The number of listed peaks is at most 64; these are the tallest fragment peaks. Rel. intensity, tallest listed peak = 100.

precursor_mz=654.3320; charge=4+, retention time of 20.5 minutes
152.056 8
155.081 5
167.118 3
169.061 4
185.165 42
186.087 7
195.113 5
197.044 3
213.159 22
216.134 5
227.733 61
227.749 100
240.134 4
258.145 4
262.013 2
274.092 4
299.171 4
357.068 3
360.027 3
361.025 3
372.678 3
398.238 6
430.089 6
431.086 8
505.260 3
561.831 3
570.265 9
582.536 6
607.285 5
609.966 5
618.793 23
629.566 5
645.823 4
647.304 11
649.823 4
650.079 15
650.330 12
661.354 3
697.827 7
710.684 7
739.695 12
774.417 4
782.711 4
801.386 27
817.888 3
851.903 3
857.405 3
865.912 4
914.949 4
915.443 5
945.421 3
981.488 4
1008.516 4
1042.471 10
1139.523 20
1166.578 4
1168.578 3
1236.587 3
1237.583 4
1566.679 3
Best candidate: VLGQSSSKPPPAATGPPPSNHC[+57.0215]ATQK
Match confidence: near certain
PTMs: carbamidomethylation on C22
Explained intensity: 54%
Residues the ladder does not order: G3-Q4, S6-K8, P10-A13, S19-N20, C22-K26
Peak labels:
152.056 8 none
155.081 5 int GP
167.118 3 int PP-CO
169.061 4 none
185.165 42 a2
186.087 7 int GQ
195.113 5 int PP
197.044 3 none
213.159 22 b2
216.134 5 int SK
227.733 61 none
227.749 100 none
240.134 4 int PAA
258.145 4 y2-NH3
262.013 2 none
274.092 4 none
299.171 4 int LGQ
357.068 3 none
360.027 3 none
361.025 3 none
372.678 3 y6++
398.238 6 b4
430.089 6 none
431.086 8 none
505.260 3 none
561.831 3 none
570.265 9 y10++
582.536 6 none
607.285 5 y5
609.966 5 y18+++
618.793 23 y11++
629.566 5 y25++++
645.823 4 none
647.304 11 y12++
649.823 4 precursor-H2O++++
650.079 15 precursor-NH3++++
650.330 12 precursor-NH3++++ isotope
661.354 3 b14++
697.827 7 y13++
710.684 7 y21+++
739.695 12 y22+++
774.417 4 none
782.711 4 none
801.386 27 y24+++
817.888 3 none
851.903 3 none
857.405 3 y17-NH3++
865.912 4 y17++
914.949 4 none
915.443 5 none
945.421 3 y8
981.488 4 none
1008.516 4 none
1042.471 10 y9
1139.523 20 y10
1166.578 4 none
1168.578 3 none
1236.587 3 y11
1237.583 4 y11 isotope
1566.679 3 none

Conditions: enzyme=trypsin. Acquired with HCD fragmentation.